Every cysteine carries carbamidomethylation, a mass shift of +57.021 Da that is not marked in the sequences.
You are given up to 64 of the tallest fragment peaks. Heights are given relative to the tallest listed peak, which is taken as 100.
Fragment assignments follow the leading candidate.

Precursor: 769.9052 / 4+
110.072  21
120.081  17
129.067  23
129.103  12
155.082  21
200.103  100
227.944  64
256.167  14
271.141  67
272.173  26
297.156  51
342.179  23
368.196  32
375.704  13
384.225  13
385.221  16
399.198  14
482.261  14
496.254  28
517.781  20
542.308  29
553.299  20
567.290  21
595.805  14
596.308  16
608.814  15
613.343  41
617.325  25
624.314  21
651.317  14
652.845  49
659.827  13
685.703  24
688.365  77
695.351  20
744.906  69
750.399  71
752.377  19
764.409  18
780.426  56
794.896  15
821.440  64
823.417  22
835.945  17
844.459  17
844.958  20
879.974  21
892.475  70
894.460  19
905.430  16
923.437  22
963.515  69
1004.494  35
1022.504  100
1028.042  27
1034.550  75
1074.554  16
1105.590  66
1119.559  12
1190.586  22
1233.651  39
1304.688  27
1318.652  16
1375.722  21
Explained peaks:
* 272.173 = y2
* 542.308 = y5
* 613.343 = y6
* 750.399 = y7
* 375.704 = y7(2+)
* 821.440 = y8
* 892.475 = y9
* 963.515 = y10
* 482.261 = y10(2+)
* 1034.550 = y11
* 517.781 = y11(2+)
* 1105.590 = y12
* 553.299 = y12(2+)
* 1233.651 = y13
* 617.325 = y13(2+)
* 1304.688 = y14
* 652.845 = y14(2+)
* 1375.722 = y15
* 688.365 = y15(2+)
* 744.906 = y16(2+)
* 780.426 = y17(2+)
* 844.459 = y18(2+)
* 879.974 = y19(2+)
* 1028.042 = y22(2+)
* 685.703 = y22(3+)
* 129.067 = b2
* 200.103 = b3
* 271.141 = b4
* 399.198 = b5
* 923.437 = b10
* 1022.504 = b11
* 1119.559 = b12
* 1190.586 = b13
* 595.805 = b13(2+)
* 1318.652 = b14
* 659.827 = b14(2+)
* 695.351 = b15(2+)
* 794.896 = b17(2+)
* 608.814 = y13-NH3(2+)
* 835.945 = y18-NH3(2+)
* 905.430 = b10-H2O
* 1004.494 = b11-H2O
* 651.317 = b14-NH3(2+)
* 256.167 = ALA internal
* 297.156 = PAQ internal
* 342.179 = AAAQ internal
* 368.196 = PAQA internal
* 384.225 = AQAL internal
* 496.254 = PAQAQ internal
* 567.290 = PAQAQA internal
* 110.072 = Imm-H
* 596.308 = b13(2+)+i
* 844.958 = y18(2+)+i
ID: GAAAQGQTHTVPAQAQALAAQAAAAAHAAQAPR [99%]
Molecular formula: C129H210N46O42 | Error: +6.7 ppm | Matched intensity: 88% | Cleavages seen: 24 of 32 | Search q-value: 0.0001 | Measured neutral mass: 3075.592 Da | Order not shown by the fragments: G1-A2, G6-T10, A29-A31, P32-R33

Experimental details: Species listed for the study: Mus musculus and Heterocephalus glaber. Tissue homogenized in RIPA, SDS-PAGE, gel bands (22-65 kDa) excised, reduced, alkylated, trypsin digested, StageTip cleanup; nanoLC C18 on Orbitrap Exploris 480 with FAIMS (-40/-60 V), DDA top 12. Conditions of this sample: extract: in-gel tryptic digest. Enzymatic digestion was performed using trypsin. MS2 spectra: HCD, acquired on Orbitrap Exploris 480.